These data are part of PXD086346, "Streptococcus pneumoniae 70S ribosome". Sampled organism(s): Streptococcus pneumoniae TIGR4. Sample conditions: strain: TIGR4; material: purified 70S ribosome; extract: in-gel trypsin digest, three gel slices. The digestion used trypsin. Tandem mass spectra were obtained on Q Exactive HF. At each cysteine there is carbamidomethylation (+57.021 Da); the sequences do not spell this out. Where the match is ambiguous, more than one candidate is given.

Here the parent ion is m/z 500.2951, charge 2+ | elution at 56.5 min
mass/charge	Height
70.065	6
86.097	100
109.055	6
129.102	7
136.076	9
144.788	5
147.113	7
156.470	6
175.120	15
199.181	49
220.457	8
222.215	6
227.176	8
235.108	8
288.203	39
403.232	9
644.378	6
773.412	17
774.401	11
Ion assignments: [(175.12, "y1"), (288.20, "y2"), (403.23, "y3"), (644.38, "y5"), (773.41, "y6"), (227.18, "b2"), (199.18, "a2"), (86.10, "L/I immonium")]
Likeliest peptide: IIEQLDLR, probability 0.99
Chemical formula: C44H78N12O14
Mass error: -0.4 ppm
Share of listed intensity explained: 75%
Residues the ladder does not order: Q4-L5